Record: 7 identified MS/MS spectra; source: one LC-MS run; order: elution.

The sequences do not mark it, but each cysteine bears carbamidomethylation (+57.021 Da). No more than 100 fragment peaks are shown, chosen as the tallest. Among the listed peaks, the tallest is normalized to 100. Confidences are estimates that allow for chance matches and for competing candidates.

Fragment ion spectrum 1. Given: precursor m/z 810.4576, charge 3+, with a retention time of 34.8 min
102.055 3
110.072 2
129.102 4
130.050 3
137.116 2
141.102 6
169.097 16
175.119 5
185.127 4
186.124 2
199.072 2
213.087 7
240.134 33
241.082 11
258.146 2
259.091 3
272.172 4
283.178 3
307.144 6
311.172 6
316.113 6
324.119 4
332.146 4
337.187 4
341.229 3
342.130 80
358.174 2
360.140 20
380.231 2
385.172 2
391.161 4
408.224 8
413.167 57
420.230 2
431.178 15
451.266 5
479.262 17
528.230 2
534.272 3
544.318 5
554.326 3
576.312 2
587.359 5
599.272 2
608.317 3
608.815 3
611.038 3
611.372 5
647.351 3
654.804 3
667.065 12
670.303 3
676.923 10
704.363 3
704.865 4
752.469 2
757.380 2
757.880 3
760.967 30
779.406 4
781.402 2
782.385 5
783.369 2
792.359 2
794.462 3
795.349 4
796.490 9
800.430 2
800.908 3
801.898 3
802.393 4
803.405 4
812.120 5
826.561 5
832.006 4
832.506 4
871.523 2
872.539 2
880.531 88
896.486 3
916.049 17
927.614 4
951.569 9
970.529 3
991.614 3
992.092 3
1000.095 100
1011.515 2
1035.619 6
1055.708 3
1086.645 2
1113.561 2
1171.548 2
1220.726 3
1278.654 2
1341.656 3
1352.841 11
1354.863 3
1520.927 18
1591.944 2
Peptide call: (ac)-SETAPAAPAAPAPAEKTPVKKKAR (99%)
Chemical formula: C107H181N31O33; Mass error: +2.9 ppm; Bonds covered: 15 of 23; Source protein: Histone H1.4 (H1-4, P10412)
Ion assignments: 175.119 = y(1); 826.561 = y(7); 927.614 = y(8); 1055.708 = y(9); 1352.841 = y(12); 676.923 = y(12) 2+; 1520.927 = y(14); 760.967 = y(14) 2+; 796.490 = y(15) 2+; 832.006 = y(16) 2+; 880.531 = y(17) 2+; 916.049 = y(18) 2+; 951.569 = y(19) 2+; 1000.095 = y(20) 2+; 1035.619 = y(21) 2+; 130.050 = b(1); 259.091 = b(2); 360.140 = b(3); 431.178 = b(4); 528.230 = b(5); 599.272 = b(6); 670.303 = b(7); 871.523 = y(17)-H2O 2+; 241.082 = b(2)-H2O; 342.130 = b(3)-H2O; 413.167 = b(4)-H2O; 102.055 = a(1); 332.146 = a(3); 141.102 = internal AP-CO; 169.097 = internal AP; 240.134 = internal APA; 258.146 = internal EK; 311.172 = internal APAA; 337.187 = internal PAAP; 408.224 = internal PAAPA; 479.262 = internal PAAPAA; 832.506 = y(16) 2+ isotope

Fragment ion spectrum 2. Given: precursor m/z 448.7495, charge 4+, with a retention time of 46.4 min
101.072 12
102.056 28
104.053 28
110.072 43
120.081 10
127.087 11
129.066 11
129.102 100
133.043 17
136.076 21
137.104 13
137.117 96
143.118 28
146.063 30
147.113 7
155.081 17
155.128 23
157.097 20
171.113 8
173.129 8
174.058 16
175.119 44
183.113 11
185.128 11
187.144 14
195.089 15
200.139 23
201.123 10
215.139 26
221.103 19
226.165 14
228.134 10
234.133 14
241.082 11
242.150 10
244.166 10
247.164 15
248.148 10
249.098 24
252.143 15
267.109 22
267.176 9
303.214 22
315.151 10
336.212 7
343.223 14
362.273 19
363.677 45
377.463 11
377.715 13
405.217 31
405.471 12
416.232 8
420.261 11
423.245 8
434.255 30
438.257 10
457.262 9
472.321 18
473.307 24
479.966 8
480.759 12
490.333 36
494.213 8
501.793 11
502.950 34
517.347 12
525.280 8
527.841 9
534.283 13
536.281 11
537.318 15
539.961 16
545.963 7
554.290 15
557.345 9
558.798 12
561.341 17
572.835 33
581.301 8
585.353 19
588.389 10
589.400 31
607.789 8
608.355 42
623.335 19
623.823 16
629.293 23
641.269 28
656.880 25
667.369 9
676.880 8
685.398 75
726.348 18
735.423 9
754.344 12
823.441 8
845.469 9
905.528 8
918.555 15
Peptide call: GVEHGPAAIREAGLMKR (99%)
Chemical formula: C76H130N26O22S; Mass error: +6.4 ppm; Bonds covered: 10 of 16; Source protein: Arginase-2, mitochondrial (ARG2, P78540)
Ion assignments: 175.119 = y(1); 303.214 = y(2); 434.255 = y(3); 537.318 = y(9) 2+; 572.835 = y(10) 2+; 608.355 = y(11) 2+; 656.880 = y(12) 2+; 438.257 = y(12) 3+; 685.398 = y(13) 2+; 457.262 = y(13) 3+; 502.950 = y(14) 3+; 377.463 = y(14) 4+; 545.963 = y(15) 3+; 157.097 = b(2); 539.961 = b(16) 3+; 676.880 = y(13)-NH3 2+; 129.102 = a(2); 242.150 = internal AGL; 102.056 = E immonium; 104.053 = M immonium; 110.072 = H immonium; 377.715 = y(14) 4+ isotope

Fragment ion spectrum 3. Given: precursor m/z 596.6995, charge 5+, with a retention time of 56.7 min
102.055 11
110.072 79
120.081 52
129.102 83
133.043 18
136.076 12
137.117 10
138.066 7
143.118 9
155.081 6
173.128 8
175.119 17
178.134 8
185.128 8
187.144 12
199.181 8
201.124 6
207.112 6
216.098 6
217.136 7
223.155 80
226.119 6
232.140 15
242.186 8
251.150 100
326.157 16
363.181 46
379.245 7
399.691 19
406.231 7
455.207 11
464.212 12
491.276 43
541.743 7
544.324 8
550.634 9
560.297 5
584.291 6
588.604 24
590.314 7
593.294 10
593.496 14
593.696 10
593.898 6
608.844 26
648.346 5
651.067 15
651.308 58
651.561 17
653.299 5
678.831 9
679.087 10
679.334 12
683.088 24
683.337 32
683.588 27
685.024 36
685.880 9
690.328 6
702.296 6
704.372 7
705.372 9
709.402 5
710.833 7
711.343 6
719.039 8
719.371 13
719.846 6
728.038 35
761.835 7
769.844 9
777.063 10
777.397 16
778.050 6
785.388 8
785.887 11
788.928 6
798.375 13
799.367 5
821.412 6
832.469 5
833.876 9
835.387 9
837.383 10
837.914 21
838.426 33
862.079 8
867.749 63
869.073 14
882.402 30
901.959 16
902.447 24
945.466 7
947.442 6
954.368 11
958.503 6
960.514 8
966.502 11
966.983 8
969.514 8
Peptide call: HLKPGDRVAIEPGAPRENDEFCKMGR (99%)
Chemical formula: C126H203N41O39S2; Mass error: +0.3 ppm; Bonds covered: 16 of 25; Source protein: Sorbitol dehydrogenase (SORD, Q00796)
Ion assignments: 175.119 = y(1); 232.140 = y(2); 363.181 = y(3); 491.276 = y(4); 651.308 = y(5); 326.157 = y(5) 2+; 798.375 = y(6); 399.691 = y(6) 2+; 464.212 = y(7) 2+; 769.844 = y(12) 2+; 833.876 = y(14) 2+; 882.402 = y(15) 2+; 588.604 = y(15) 3+; 778.050 = y(20) 3+; 867.749 = y(23) 3+; 251.150 = b(2); 379.245 = b(3); 648.346 = b(6); 544.324 = b(10) 2+; 608.844 = b(11) 2+; 406.231 = b(11) 3+; 685.880 = b(13) 2+; 969.514 = b(18) 2+; 685.024 = b(19) 3+; 728.038 = b(20) 3+; 777.063 = b(21) 3+; 455.207 = y(7)-H2O 2+; 960.514 = b(18)-H2O 2+; 223.155 = a(2); 593.294 = prec-NH3 5+; 155.081 = internal PG; 185.128 = internal AI; 226.119 = internal PGA; 242.186 = internal LK; 102.055 = E immonium; 110.072 = H immonium; 120.081 = F immonium; 133.043 = C(cam) immonium; 593.496 = prec-NH3 5+ isotope; 593.696 = prec-NH3 5+ 2nd isotope; 593.898 = prec-NH3 5+ 3rd isotope; 777.397 = b(21) 3+ isotope

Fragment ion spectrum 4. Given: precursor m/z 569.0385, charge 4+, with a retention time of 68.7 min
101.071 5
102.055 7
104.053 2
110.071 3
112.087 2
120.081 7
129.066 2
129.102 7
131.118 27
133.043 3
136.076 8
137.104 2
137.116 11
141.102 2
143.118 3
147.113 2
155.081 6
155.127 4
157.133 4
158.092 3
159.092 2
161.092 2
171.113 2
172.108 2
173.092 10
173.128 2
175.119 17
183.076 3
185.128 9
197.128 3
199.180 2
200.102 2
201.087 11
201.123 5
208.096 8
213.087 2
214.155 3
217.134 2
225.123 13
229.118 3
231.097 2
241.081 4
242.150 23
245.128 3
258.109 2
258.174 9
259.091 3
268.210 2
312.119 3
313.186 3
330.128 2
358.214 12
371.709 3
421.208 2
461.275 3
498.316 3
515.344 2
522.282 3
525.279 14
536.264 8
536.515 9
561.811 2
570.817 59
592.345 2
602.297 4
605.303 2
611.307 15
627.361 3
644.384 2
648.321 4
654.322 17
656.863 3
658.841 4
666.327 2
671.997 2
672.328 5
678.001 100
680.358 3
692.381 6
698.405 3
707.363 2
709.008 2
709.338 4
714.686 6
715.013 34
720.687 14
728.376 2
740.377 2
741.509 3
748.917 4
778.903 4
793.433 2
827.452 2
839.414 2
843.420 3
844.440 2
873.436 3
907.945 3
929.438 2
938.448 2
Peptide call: LQAEEETRLCAQEAEALRR (99%)
Chemical formula: C92H157N31O34S; Mass error: +0.8 ppm; Bonds covered: 12 of 18; Source protein: Synemin (SYNM, O15061)
Ion assignments: 175.119 = y(1); 515.344 = y(4); 258.174 = y(4) 2+; 644.384 = y(5); 358.214 = y(6) 2+; 522.282 = y(9) 2+; 602.297 = y(10) 2+; 658.841 = y(11) 2+; 525.279 = y(13) 3+; 611.307 = y(15) 3+; 654.322 = y(16) 3+; 678.001 = y(17) 3+; 720.687 = y(18) 3+; 242.150 = b(2); 313.186 = b(3); 158.092 = y(1)-NH3; 498.316 = y(4)-NH3; 627.361 = y(5)-NH3; 728.376 = y(12)-NH3 2+; 778.903 = y(13)-NH3 2+; 843.420 = y(14)-NH3 2+; 907.945 = y(15)-NH3 2+; 225.123 = b(2)-NH3; 214.155 = a(2); 157.133 = internal AL-CO; 172.108 = internal QA-CO; 173.092 = internal AE-CO; 183.076 = internal AE-H2O; 185.128 = internal AL; 200.102 = internal QA; 201.087 = internal AE; 213.087 = internal ET-H2O; 231.097 = internal ET; 241.081 = internal EE-H2O; 258.109 = internal QE; 259.091 = internal EE; 312.119 = internal AEE-H2O; 330.128 = internal AEE; 101.071 = Q immonium; 102.055 = E immonium; 112.087 = R-NH3 immonium; 133.043 = C(cam) immonium

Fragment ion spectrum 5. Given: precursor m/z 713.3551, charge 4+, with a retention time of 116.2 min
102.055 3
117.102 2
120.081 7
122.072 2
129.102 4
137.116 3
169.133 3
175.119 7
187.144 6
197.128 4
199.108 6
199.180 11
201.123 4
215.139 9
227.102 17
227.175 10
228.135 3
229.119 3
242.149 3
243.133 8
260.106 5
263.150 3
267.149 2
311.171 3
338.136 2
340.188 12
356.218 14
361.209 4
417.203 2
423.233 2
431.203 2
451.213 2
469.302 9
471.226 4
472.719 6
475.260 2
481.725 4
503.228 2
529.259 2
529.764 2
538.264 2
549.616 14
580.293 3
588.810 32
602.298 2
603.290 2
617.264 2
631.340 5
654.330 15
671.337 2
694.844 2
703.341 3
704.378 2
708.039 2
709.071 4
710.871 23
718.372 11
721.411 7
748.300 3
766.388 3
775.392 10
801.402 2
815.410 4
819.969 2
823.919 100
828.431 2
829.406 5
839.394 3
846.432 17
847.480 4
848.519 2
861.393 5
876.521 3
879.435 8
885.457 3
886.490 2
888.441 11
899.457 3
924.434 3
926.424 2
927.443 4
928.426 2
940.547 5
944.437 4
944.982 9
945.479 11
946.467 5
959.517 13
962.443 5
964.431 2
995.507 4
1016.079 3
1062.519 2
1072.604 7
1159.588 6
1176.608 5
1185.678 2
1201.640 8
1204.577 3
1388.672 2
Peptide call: VCKDMNLTLEPEIMPAATDNRYIR (99%)
Chemical formula: C121H200N34O39S3; Mass error: +1.4 ppm; Bonds covered: 12 of 23; Source protein: Aminoacylase-1 (ACY1, Q03154)
Ion assignments: 175.119 = y(1); 721.411 = y(5); 361.209 = y(5) 2+; 1176.608 = y(10); 588.810 = y(10) 2+; 654.330 = y(11) 2+; 710.871 = y(12) 2+; 775.392 = y(13) 2+; 823.919 = y(14) 2+; 549.616 = y(14) 3+; 888.441 = y(15) 2+; 944.982 = y(16) 2+; 995.507 = y(17) 2+; 260.106 = b(2); 503.228 = b(4); 861.393 = b(7); 431.203 = b(7) 2+; 962.443 = b(8); 481.725 = b(8) 2+; 538.264 = b(9) 2+; 1204.577 = b(10); 704.378 = y(5)-NH3; 1159.588 = y(10)-NH3; 580.293 = y(10)-NH3 2+; 766.388 = y(13)-H2O 2+; 815.410 = y(14)-NH3 2+; 879.435 = y(15)-H2O 2+; 944.437 = b(8)-H2O; 472.719 = b(8)-H2O 2+; 529.259 = b(9)-H2O 2+; 187.144 = internal LT-CO; 197.128 = internal LT-H2O; 199.108 = internal EP-CO; 215.139 = internal LT; 227.102 = internal EP; 228.135 = internal NL; 243.133 = internal LE; 340.188 = internal LEP; 471.226 = internal PEIM; 102.055 = E immonium; 529.764 = b(9)-H2O 2+ isotope; 945.479 = y(16) 2+ isotope

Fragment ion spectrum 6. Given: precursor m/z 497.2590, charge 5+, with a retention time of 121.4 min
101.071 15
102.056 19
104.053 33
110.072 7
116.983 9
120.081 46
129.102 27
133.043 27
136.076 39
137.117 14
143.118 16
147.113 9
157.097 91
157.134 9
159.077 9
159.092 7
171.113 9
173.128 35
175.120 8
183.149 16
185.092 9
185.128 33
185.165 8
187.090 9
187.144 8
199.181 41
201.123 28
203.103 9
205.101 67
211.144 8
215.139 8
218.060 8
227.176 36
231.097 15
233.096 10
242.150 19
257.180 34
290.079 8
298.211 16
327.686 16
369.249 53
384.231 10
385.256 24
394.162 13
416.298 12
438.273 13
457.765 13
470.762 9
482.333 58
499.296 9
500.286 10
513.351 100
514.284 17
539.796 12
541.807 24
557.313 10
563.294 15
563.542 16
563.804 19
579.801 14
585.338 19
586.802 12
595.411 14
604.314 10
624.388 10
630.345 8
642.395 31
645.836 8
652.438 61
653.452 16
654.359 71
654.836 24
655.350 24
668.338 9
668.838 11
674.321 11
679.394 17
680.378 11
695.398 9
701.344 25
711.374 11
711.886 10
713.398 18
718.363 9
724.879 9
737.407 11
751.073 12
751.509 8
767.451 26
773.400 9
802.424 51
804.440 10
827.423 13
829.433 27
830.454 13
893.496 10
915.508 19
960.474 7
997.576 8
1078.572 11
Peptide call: TMGCIRVDKITEYLCEPLRK (99%)
Chemical formula: C106H180N30O32S3; Mass error: +1.8 ppm; Bonds covered: 11 of 19
Ion assignments: 147.113 = y(1); 416.298 = y(3); 513.351 = y(4); 257.180 = y(4) 2+; 642.395 = y(5); 802.424 = y(6); 915.508 = y(7); 1078.572 = y(8); 539.796 = y(8) 2+; 604.314 = y(9) 2+; 654.836 = y(10) 2+; 711.374 = y(11) 2+; 233.096 = b(2); 129.102 = y(1)-H2O; 624.388 = y(5)-H2O; 645.836 = y(10)-H2O 2+; 205.101 = a(2); 394.162 = internal TEY; 499.296 = internal RVDK; 102.056 = E immonium; 104.053 = M immonium; 133.043 = C(cam) immonium; 136.076 = Y immonium

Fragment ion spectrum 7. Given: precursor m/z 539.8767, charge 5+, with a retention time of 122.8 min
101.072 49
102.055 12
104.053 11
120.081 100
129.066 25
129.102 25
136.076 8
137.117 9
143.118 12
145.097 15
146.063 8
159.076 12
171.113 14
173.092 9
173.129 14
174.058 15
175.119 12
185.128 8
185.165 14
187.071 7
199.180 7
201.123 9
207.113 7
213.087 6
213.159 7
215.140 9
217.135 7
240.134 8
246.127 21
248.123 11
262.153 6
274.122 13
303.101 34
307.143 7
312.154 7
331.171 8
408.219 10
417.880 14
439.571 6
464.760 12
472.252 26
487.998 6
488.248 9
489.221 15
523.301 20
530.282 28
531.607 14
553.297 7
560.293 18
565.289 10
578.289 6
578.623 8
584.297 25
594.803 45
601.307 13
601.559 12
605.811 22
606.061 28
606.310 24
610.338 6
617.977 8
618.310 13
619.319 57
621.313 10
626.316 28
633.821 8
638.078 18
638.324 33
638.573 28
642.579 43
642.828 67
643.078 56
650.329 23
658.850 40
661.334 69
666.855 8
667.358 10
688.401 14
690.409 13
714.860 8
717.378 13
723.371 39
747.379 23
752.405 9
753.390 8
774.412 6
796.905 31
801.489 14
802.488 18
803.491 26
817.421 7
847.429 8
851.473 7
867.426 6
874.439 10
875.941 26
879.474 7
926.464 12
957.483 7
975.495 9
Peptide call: GAFSRLDPTGTFEKEMIGRIPCGR (99%)
Chemical formula: C116H187N35O35S2; Mass error: +3.7 ppm; Bonds covered: 14 of 23; Source protein: 2,4-dienoyl-CoA reductase [(3E)-enoyl-CoA-producing], mitochondrial (DECR1, Q16698)
Ion assignments: 175.119 = y(1); 489.221 = y(4); 408.219 = y(7) 2+; 464.760 = y(8) 2+; 530.282 = y(9) 2+; 594.803 = y(10) 2+; 658.850 = y(11) 2+; 439.571 = y(11) 3+; 723.371 = y(12) 2+; 796.905 = y(13) 2+; 531.607 = y(13) 3+; 847.429 = y(14) 2+; 565.289 = y(14) 3+; 875.941 = y(15) 2+; 584.297 = y(15) 3+; 926.464 = y(16) 2+; 617.977 = y(16) 3+; 650.329 = y(17) 3+; 129.066 = b(2); 747.379 = b(7); 714.860 = y(12)-NH3 2+; 867.426 = y(15)-NH3 2+; 101.072 = a(2); 472.252 = internal SRLD; 102.055 = E immonium; 104.053 = M immonium; 120.081 = F immonium; 618.310 = y(16) 3+ isotope

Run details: The sample comes from Homo sapiens. Conditions of this sample: material: prostate tissue, FFPE radical prostatectomy; extract: whole cell protein extract, FASP digest; method: super-SILAC spike-in, SAX fractionation, Q Exactive. Digestion protease: trypsin. These are HCD spectra.